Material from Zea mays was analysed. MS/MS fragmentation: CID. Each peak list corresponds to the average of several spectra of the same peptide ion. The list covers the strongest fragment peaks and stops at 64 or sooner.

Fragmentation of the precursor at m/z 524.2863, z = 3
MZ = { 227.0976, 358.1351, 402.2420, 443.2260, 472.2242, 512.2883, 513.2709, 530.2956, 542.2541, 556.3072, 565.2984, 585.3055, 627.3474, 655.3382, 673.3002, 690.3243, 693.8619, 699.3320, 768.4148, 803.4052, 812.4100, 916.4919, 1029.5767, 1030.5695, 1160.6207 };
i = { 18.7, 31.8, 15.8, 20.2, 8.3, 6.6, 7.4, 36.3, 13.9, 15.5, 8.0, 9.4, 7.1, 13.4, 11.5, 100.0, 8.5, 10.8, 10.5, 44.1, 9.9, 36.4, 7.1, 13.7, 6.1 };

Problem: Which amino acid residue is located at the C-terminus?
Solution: Residue: arginine (R).

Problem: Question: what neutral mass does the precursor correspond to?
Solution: 1569.837 Da, which is the difference m/z − 1.00728 multiplied by 3.

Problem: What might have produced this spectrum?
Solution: ALPEMILIC[Carbamidomethyl]QNLR
Estimated confidence: 99%

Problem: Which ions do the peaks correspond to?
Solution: 227.10 -> PE internal; 358.14 -> PEM internal; 402.24 -> y3; 512.29 -> y4-H2O; 513.27 -> y4-NH3; 530.30 -> y4; 542.25 -> b5; 627.35 -> a6; 655.34 -> b6; 673.30 -> y5-NH3; 690.32 -> y5; 693.86 -> y11++; 768.41 -> b7; 803.41 -> y6; 916.49 -> y7; 1029.58 -> y8; 1160.62 -> y9

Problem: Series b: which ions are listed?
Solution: b5, b6 and b7.